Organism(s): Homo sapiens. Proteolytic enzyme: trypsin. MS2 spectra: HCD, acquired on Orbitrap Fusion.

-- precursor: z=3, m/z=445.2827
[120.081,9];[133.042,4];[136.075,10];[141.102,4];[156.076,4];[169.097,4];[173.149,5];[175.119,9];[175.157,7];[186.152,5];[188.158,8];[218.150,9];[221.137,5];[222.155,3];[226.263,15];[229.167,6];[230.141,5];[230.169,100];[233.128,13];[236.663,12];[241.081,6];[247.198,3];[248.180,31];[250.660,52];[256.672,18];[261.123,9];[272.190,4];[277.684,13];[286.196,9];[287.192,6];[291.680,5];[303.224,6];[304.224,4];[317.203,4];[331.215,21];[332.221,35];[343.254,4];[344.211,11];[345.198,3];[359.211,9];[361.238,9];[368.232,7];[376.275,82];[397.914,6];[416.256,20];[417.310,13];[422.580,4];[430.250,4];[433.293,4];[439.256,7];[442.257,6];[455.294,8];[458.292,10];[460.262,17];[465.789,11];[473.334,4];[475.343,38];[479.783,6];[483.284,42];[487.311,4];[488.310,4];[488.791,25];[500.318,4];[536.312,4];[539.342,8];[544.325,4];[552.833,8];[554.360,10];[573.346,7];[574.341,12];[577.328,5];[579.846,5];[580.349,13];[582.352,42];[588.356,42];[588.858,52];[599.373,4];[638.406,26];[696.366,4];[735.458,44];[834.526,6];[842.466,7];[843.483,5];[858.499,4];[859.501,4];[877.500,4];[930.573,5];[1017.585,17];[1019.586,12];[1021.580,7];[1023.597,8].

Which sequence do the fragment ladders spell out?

In neutral form, the 3+ precursor at m/z 445.2827 has a mass of 1332.826 Da.

y-ion ladder, read starting at the C-terminus, from H2O plus a proton (19.018):
y1 376.275: +357.257 = K(+229.16)
y2 475.343: +99.068 = V
y3 638.406: +163.063 = Y
y4 735.458: +97.052 = P
y5 834.526: +99.068 = V
The gap from the last y ion to the whole peptide (MH+) is 499.31, which corresponds to maybe N + R, after taking off the terminal +229.16; order not shown

The b series is read from the N-terminus and starts from a proton (1.007):
b1 344.211: +343.204 = N with the terminal +229.16
b2 500.318: +156.107 = R
b3 599.373: +99.055 = V
b5 859.501: +260.128 = maybe L/I + M(+15.99), or P + Y; order not shown
How far from the last b ion to MH+ minus water? 456.32 = maybe K(+229.16) + V; order not shown

Peptide match (tmt)-NRVPYVK(tmt); calc. mass 1332.828 Da.

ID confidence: confident, 99%
Annotation: 136.075 (imm Y), 230.169 (tag ion), 250.660 (b2^2+), 291.680 (b3-NH3^2+), 344.211 (b1), 368.232 (y4^2+), 376.275 (y1), 430.250 (b5^2+), 475.343 (y2), 479.783 (b6^2+), 483.284 (b2-NH3), 487.311 (y6-NH3^2+), 500.318 (b2), 582.352 (b3-NH3), 599.373 (b3), 638.406 (y3), 735.458 (y4), 834.526 (y5), 842.466 (b5-NH3), 859.501 (b5)